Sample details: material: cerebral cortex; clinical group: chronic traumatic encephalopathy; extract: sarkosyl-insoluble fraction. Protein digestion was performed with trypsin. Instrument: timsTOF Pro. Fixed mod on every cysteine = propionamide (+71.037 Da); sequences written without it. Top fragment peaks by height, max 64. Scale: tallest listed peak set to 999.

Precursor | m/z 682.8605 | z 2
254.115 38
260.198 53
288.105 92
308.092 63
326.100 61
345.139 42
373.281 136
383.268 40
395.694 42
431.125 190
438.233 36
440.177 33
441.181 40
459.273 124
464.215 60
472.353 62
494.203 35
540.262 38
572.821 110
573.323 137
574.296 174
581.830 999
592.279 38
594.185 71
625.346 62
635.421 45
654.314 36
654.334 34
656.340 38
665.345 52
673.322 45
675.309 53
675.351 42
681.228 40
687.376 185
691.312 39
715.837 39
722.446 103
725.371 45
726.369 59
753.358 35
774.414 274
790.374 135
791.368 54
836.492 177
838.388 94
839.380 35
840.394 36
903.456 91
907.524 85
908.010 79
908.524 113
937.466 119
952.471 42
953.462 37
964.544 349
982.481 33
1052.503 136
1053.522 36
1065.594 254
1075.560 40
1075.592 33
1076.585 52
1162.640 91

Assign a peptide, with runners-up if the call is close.
DSPTGANSYVIIK
Estimated confidence: 0.99
Lower-ranked matches: none

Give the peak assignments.
260.198 → y2
373.281 → y3
440.177 → b5-18
464.215 → int(NSYV)
472.353 → y4
572.821 → y11-18^2+
573.323 → y11-17^2+
581.830 → y11^2+
625.346 → y12^2+
635.421 → y5
722.446 → y6
836.492 → y7
907.524 → y8
964.544 → y9
1065.594 → y10
1162.640 → y11

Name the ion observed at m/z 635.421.
Ion: y5. m/z: 635.421. Corresponds to the last 5 residues (YVIIK), charge 1+.

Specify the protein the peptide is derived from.
Calpain-5 (CAPN5, O15484), residues 531 to 543.